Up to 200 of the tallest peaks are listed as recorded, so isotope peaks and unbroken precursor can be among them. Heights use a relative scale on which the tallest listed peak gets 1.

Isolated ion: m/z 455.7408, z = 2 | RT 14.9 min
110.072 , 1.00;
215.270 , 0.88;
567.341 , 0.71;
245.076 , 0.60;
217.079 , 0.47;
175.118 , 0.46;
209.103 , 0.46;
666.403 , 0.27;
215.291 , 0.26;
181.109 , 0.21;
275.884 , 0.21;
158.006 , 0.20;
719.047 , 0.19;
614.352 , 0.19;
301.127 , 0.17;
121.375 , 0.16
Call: DEVAHLAR
P(correct): 90%
Mods: none
Elemental formula: C38H63N13O13
Theoretical neutral mass: 909.4668 Da
Backbone bonds with an ion: 3 of 7
Taxon: Mycobacterium tuberculosis
Neutral mass: 909.467 Da
Order not fixed by the main ion series: D1-E2, A4-A7
Fragment matches: 175.118 y1, 567.341 y5, 666.403 y6, 245.076 b2, 217.079 a2, 181.109 internal AH-CO, 209.103 internal AH, 110.072 H immonium

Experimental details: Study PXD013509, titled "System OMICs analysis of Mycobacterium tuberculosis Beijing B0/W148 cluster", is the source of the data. Sample species: Mycobacterium tuberculosis. Proteolysis: trypsin. Run on Q Exactive.